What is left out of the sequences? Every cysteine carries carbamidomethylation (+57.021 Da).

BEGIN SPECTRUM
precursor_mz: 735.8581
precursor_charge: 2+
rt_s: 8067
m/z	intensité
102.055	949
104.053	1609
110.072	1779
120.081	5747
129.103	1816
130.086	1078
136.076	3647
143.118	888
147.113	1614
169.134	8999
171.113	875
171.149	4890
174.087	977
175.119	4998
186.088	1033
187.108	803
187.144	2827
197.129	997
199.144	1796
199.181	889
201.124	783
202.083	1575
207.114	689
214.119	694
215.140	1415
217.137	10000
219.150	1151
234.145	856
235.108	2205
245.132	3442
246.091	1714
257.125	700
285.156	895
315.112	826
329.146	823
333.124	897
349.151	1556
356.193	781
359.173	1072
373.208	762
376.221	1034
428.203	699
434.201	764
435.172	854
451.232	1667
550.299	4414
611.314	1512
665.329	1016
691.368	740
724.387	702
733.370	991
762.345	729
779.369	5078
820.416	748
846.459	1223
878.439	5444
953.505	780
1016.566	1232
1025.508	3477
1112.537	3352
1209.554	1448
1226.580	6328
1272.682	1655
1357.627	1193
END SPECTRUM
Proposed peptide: IMNSFVNDVFER (0.99)
PTMs: none
Elemental formula: C65H99N17O20S
Precursor mass error: +3.0 ppm
Cleavages seen: 10 of 11
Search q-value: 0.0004
Observed mass: 1469.702 Da
Termini: one end was not made by the enzyme
Order not fixed by the main ion series: F10-E11
Peak labels: 102.055 (E immonium) | 104.053 (M immonium) | 120.081 (F immonium) | 174.087 (int. NS-CO) | 175.119 (y1) | 202.083 (int. NS) | 207.114 (int. SF-CO) | 214.119 (int. VN) | 217.137 (a2) | 235.108 (int. SF) | 245.132 (b2) | 246.091 (int. MN) | 315.112 (int. MNS-H2O) | 329.146 (int. VND) | 333.124 (int. MNS) | 349.151 (int. NSF) | 359.173 (b3) | 434.201 (y3-NH3) | 451.232 (y3) | 550.299 (y4) | 665.329 (y5) | 762.345 (y6-NH3) | 779.369 (y6) | 878.439 (y7) | 1025.508 (y8) | 1112.537 (y9) | 1209.554 (y10-NH3) | 1226.580 (y10) | 1357.627 (y11)

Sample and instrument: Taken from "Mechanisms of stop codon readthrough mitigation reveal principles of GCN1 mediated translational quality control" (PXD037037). Organisms in this study: Caenorhabditis elegans and Homo sapiens. Proteolysis: trypsin. Fragmentation was carried out by HCD, with Q Exactive HF as the instrument.